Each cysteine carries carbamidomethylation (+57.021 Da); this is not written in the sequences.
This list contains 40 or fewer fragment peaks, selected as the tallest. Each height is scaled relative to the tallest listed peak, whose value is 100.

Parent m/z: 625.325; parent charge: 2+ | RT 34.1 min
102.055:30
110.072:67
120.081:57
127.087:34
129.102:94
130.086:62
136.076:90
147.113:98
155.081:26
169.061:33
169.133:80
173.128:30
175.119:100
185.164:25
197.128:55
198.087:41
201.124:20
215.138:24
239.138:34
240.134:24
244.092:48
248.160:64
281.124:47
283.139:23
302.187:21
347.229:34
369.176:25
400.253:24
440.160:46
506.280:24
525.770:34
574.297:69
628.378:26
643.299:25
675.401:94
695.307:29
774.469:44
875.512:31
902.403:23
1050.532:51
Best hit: EGGMTVGTGIVTK
Confidence: very strong
Lower-ranked matches: none in contention
Matched intensity: 35% | Backbone bonds with an ion: 7 of 12 | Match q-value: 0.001 | Protein match: Elongation factor Tu, chloroplastic (TufA, B7GA11) | Protein positions: 411-423 | Organism: Phaeodactylum tricornutum | Stretches of unproven order: E1-G3, G7-I10
Peak assignments:
102.055:30 (a1)
110.072:67 (?)
120.081:57 (?)
127.087:34 (?)
129.102:94 (y1-H2O)
130.086:62 (y1-NH3)
136.076:90 (?)
147.113:98 (y1)
155.081:26 (?)
169.061:33 (b2-H2O)
169.133:80 (?)
173.128:30 (?)
175.119:100 (?)
185.164:25 (?)
197.128:55 (?)
198.087:41 (?)
201.124:20 (?)
215.138:24 (?)
239.138:34 (?)
240.134:24 (?)
244.092:48 (b3)
248.160:64 (y2)
281.124:47 (?)
283.139:23 (?)
302.187:21 (?)
347.229:34 (y3)
369.176:25 (?)
400.253:24 (?)
440.160:46 (?)
506.280:24 (?)
525.770:34 (?)
574.297:69 (?)
628.378:26 (?)
643.299:25 (?)
675.401:94 (y7)
695.307:29 (?)
774.469:44 (y8)
875.512:31 (y9)
902.403:23 (?)
1050.532:51 (?)

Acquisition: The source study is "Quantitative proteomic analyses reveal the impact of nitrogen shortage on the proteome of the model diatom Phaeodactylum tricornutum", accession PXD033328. The analysed material came from Phaeodactylum tricornutum. Conditions of this sample: strain: Pt1 CCMP2561; material: cells; time: 7 days. Digestion: trypsin. Instrument used: Q Exactive HF. Fragmentation used: HCD.